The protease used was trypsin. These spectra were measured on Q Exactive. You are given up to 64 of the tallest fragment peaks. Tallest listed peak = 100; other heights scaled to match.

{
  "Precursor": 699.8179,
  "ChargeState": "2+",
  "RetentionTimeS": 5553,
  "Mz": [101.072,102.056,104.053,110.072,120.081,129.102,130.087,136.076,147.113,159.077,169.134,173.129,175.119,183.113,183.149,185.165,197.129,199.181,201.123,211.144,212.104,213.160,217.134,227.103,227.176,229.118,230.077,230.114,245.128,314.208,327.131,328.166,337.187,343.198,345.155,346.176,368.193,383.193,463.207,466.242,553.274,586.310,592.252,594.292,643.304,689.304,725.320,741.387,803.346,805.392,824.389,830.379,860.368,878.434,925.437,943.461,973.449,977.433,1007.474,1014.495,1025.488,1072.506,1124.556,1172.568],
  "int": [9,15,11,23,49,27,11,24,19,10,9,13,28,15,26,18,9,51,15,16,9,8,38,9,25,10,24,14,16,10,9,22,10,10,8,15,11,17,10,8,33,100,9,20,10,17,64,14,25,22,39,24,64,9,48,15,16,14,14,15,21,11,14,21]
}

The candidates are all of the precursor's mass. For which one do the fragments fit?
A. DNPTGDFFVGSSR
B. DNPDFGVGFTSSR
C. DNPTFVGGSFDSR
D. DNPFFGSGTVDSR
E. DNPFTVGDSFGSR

Answer: E
Matches (b and y ions) = 4 for A, 4 for B, 6 for C, 5 for D and 9 for E.

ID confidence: 0.99
Annotated peaks:
120.081 → imm F
175.119 → y1+
230.077 → b2+
327.131 → b3+
328.166 → int PFT-H2O
346.176 → int PFT
466.242 → y4+
553.274 → y5+
725.320 → y7+
824.389 → y8+
925.437 → y9+
1072.506 → y10+